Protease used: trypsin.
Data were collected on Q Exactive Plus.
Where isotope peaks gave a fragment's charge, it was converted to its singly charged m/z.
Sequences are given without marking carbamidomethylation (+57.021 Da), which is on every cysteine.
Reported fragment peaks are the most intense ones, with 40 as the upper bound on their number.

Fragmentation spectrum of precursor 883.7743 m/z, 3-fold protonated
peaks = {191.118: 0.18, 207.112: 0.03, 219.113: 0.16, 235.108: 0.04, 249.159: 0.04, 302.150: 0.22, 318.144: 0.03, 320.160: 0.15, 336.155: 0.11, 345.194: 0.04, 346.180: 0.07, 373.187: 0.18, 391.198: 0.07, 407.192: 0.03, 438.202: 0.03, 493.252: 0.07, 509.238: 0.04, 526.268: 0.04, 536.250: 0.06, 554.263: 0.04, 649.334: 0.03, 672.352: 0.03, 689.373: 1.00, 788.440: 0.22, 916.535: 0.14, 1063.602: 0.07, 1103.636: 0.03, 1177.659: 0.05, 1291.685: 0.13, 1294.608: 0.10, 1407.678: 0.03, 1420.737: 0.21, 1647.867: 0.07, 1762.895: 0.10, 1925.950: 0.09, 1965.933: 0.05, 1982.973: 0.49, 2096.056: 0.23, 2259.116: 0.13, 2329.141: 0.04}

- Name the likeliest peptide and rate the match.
  AFTAYLGYDNIENNFKVPVFGNR
Match probability: 99%

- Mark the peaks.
  191.118: a2
207.112: internal AY-CO
219.113: b2
235.108: internal AY
302.150: b3-H2O
318.144: internal TAY-H2O
320.160: b3
336.155: internal TAY
345.194: y6^2+
346.180: y3
373.187: b4-H2O
391.198: b4
493.252: y4
526.268: a5
536.250: b5-H2O
554.263: b5
649.334: b6-H2O
672.352: y6-NH3
689.373: y6
788.440: y7
916.535: y8
1063.602: y9
1177.659: y10
1291.685: y11
1420.737: y12
1647.867: y14
1762.895: y15
1925.950: y16
1965.933: y17-NH3
1982.973: y17
2096.056: y18
2259.116: y19